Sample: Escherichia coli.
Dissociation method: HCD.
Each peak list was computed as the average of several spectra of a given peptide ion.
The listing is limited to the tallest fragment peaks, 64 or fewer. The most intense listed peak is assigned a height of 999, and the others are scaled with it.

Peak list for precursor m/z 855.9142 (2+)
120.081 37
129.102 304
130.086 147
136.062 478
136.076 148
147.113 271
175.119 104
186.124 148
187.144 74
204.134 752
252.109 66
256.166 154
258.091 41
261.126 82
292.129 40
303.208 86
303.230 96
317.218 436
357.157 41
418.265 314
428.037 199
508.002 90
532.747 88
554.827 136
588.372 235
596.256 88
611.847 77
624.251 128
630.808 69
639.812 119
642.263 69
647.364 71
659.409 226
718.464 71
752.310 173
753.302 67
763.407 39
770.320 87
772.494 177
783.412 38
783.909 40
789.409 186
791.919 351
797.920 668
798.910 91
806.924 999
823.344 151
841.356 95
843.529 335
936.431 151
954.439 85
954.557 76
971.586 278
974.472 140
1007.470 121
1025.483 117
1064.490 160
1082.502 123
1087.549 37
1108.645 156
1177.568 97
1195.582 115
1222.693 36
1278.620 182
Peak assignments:
147.11  y1 +K
204.13  y2 +G
317.22  y3 +L
418.27  y4 +T
588.37  y6 +GL
659.41  y7 +A
772.49  y8 +L
843.53  y9 +A
971.59  y10 +Q
1108.65  y11 +H
554.83  y11(2+)
1222.69  y12 +N
611.85  y12(2+)
647.36  y13(2+) +A
129.10  y1-H2O
130.09  y1-NH3
186.12  y2-H2O
954.56  y10-NH3
763.41  y15-H3PO4(2+)
642.26  b6-H3PO4
770.32  b7-H3PO4
841.36  b8-H3PO4
954.44  b9-H3PO4
1025.48  b10-H3PO4
1082.50  b11-H3PO4
1195.58  b12-H3PO4
806.92  precursor-H3PO4(2+)
252.11  int(NH)
256.17  int(ALA)
136.08  imm(Y)
Likeliest peptide: SS[+79.9663]YANHQALAGLTLGK
Probability: 0.70
Next best: S[+79.9663]SYANHQALAGLTLGK (0.30)